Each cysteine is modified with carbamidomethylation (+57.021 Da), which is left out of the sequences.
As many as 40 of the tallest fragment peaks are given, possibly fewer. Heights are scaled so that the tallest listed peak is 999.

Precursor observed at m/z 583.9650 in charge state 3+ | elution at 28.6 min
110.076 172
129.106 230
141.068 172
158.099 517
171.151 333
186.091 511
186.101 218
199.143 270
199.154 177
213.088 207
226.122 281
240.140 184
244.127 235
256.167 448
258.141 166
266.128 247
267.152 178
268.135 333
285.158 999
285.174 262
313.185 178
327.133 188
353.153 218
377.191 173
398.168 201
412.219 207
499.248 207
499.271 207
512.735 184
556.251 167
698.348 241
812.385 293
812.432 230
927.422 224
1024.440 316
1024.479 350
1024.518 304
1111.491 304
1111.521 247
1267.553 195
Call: NAVVVGVSPDNAQSHQK - probable
Formula: C73H120N24O26
Precursor mass error: -4.2 ppm
Explained intensity: 33%
Cleavages seen: 7 of 16
Order taken from the database: N1-V3, V4-V7, A12-Q13, S14-K17
Fragment assignments: 499.27 [y4+] | 698.35 [y6+] | 812.39 [y7+] | 927.42 [y8+] | 1024.48 [y9+] | 512.74 [y9++] | 1111.52 [y10+] | 556.25 [y10++] | 285.16 [b3+] | 258.14 [y2-NH3+] | 244.13 [internal GVS] | 353.15 [internal QSH]

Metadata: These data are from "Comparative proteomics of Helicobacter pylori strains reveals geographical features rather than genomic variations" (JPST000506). Recorded for this sample: organism: Helicobacter pylori. Proteolysis: trypsin.